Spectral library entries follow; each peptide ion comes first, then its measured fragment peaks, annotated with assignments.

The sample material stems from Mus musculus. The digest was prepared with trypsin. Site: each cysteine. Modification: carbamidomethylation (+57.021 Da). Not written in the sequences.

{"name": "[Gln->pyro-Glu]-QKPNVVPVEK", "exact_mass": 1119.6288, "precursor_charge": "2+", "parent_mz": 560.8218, "mz_array": [101.071, 102.055, 110.072, 115.087, 120.081, 129.066, 129.102, 130.086, 136.076, 143.118, 147.113, 158.092, 169.133, 171.112, 175.119, 187.143, 197.128, 200.139, 201.123, 212.103, 215.139, 217.082, 218.150, 222.123, 226.154, 228.134, 240.134, 242.149, 244.093, 244.165, 258.146, 266.161, 276.156, 284.167, 311.172, 326.172, 339.202, 365.218, 383.227, 410.238, 414.173, 434.204, 441.259, 472.276, 505.279, 516.291, 522.303, 542.279, 550.300, 551.789, 571.344, 618.289, 621.371, 632.340, 649.373, 670.414, 759.370, 784.461, 804.422, 836.437, 842.409, 876.421, 877.423, 881.508], "intensity_array": [6, 10, 22, 5, 15, 5, 100, 26, 22, 5, 41, 5, 8, 4, 25, 4, 11, 5, 6, 18, 5, 5, 6, 7, 5, 4, 38, 7, 4, 31, 16, 5, 14, 5, 21, 9, 7, 6, 9, 13, 5, 6, 36, 72, 4, 5, 7, 6, 12, 5, 22, 7, 4, 6, 17, 12, 6, 11, 4, 5, 4, 14, 17, 25], "ann": ["imm(Q)", "imm(E)", "", "", "", "", "y1-18", "y1-17", "", "", "y1", "", "internal VP-28", "", "", "", "internal VP", "", "", "internal PN", "", "", "", "b2-18", "internal KP", "", "b2", "", "", "", "y2-18", "", "y2", "", "internal PNV", "internal PVE", "", "", "", "internal PNVV", "", "b4-17", "y8^2", "y4", "", "", "a5", "", "b5", "", "y5", "", "a6", "b6-17", "b6", "y6", "", "y7", "", "", "", "", "", "y8"]}
ID confidence: secure

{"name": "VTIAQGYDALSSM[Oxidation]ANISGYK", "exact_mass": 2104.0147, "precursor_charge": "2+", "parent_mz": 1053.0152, "mz_array": [101.071, 129.102, 131.117, 136.076, 147.112, 173.128, 183.112, 183.149, 185.127, 187.143, 199.106, 200.102, 201.124, 211.144, 216.097, 226.118, 227.103, 242.150, 282.180, 296.197, 313.185, 314.204, 355.160, 367.196, 371.154, 385.244, 454.231, 501.283, 518.187, 567.317, 639.339, 656.818, 681.354, 695.344, 752.390, 758.356, 774.376, 775.378, 808.426, 922.438, 923.463, 934.894, 966.894, 986.450, 989.502, 1009.496, 1035.477, 1036.487, 1042.470, 1073.493, 1122.559, 1137.564, 1155.539, 1186.574, 1193.605, 1254.067, 1257.601, 1308.636, 1312.628, 1372.650, 1524.708, 1528.723, 1592.705, 1593.732], "intensity_array": [31, 33, 22, 33, 30, 18, 26, 41, 26, 18, 19, 24, 40, 32, 19, 48, 46, 84, 24, 100, 21, 23, 71, 28, 50, 34, 70, 53, 26, 18, 19, 24, 27, 21, 25, 27, 35, 78, 18, 28, 32, 27, 27, 27, 44, 52, 21, 29, 31, 68, 25, 28, 22, 26, 20, 23, 28, 25, 60, 35, 61, 32, 38, 34], "ann": ["imm(Q)", "y1-18", "", "imm(Y)", "y1", "a2", "b2-18", "", "", "", "", "", "b2", "", "", "", "", "", "", "b3-18", "internal IAQ", "b3", "", "y3", "", "b4", "y4", "", "", "y5", "", "", "y6", "", "y7", "", "", "", "", "", "", "", "", "y9", "", "y10-64", "", "", "", "y10", "", "", "", "y11", "y12-64", "", "y12", "y13-64", "", "y13", "", "y15-64", "y15", ""]}
ID confidence: secure

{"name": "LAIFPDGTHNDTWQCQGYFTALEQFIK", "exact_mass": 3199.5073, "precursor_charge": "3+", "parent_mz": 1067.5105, "mz_array": [101.071, 110.072, 120.081, 129.102, 130.065, 133.043, 136.076, 138.055, 147.113, 155.118, 157.133, 159.091, 175.119, 185.128, 185.165, 203.120, 204.086, 213.160, 231.116, 233.165, 253.191, 261.158, 264.134, 274.119, 289.097, 292.129, 298.212, 300.168, 332.196, 387.204, 405.213, 407.266, 444.293, 445.288, 448.253, 463.234, 535.327, 574.267, 591.291, 656.375, 664.370, 737.301, 754.357, 769.463, 777.449, 823.378, 848.496, 949.537, 1050.507, 1059.050, 1072.534, 1096.608, 1126.667, 1152.478, 1259.658, 1260.659, 1294.752, 1299.597, 1316.693, 1317.692, 1379.118, 1381.784, 1544.843, 1730.923], "intensity_array": [16, 9, 42, 23, 9, 7, 25, 12, 14, 8, 17, 47, 15, 49, 7, 8, 14, 7, 7, 11, 14, 12, 19, 7, 8, 35, 45, 9, 9, 10, 52, 8, 31, 7, 9, 8, 12, 20, 11, 34, 12, 7, 10, 11, 9, 7, 12, 18, 15, 11, 8, 23, 33, 7, 8, 9, 100, 9, 16, 16, 19, 58, 32, 21], "ann": ["imm(Q)", "imm(H)", "imm(F)", "y1-18", "", "imm(C(cam))", "imm(Y)", "", "y1", "", "a2", "imm(W)", "", "b2", "", "", "", "", "", "", "", "", "", "", "", "", "b3", "", "internal AIF", "", "", "y3", "", "b4", "", "", "y4", "", "b11^2", "", "y5", "", "", "", "y6", "", "y7", "y8", "", "", "", "y9", "", "", "y10", "y10+i", "", "", "y11", "y11+i", "", "", "", ""]}
ID confidence: secure

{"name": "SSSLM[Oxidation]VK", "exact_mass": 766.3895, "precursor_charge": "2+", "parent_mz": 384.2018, "mz_array": [101.071, 102.055, 110.072, 112.087, 120.081, 129.066, 129.102, 130.087, 136.075, 138.091, 144.081, 147.076, 147.113, 155.117, 156.077, 157.061, 158.092, 159.113, 165.102, 171.076, 173.128, 175.071, 175.119, 177.102, 185.092, 197.128, 201.123, 212.105, 213.086, 213.123, 214.086, 219.115, 244.092, 244.165, 246.181, 284.160, 312.178, 313.653, 315.202, 322.674, 329.217, 331.679, 334.689, 341.193, 348.157, 375.191, 393.217, 428.707, 440.237, 442.238, 442.302, 474.256, 506.301, 524.247, 529.334, 530.330, 545.265, 555.251, 562.263, 593.333, 616.367, 670.354, 680.362, 745.384], "intensity_array": [8, 40, 34, 7, 100, 38, 48, 20, 15, 10, 11, 75, 30, 4, 4, 10, 5, 8, 9, 5, 9, 30, 27, 10, 7, 6, 5, 6, 13, 6, 10, 5, 8, 22, 14, 9, 7, 5, 6, 4, 13, 5, 8, 6, 15, 6, 28, 5, 9, 6, 10, 5, 21, 5, 48, 7, 9, 11, 7, 60, 15, 15, 15, 5], "ann": ["", "", "", "", "", "", "y1-18", "y1-17", "", "", "", "a2", "y1", "", "", "b2-18", "", "", "", "", "", "b2", "", "", "", "", "", "", "", "", "", "", "b3-18", "", "y2", "", "", "", "", "", "y3-64", "y6-18^2", "", "", "internal SLM[Oxidation]", "b4", "y3", "", "", "", "y4-64", "", "y4", "", "y5-64", "", "", "", "", "y5", "y6-64", "", "y6", ""]}
ID confidence: secure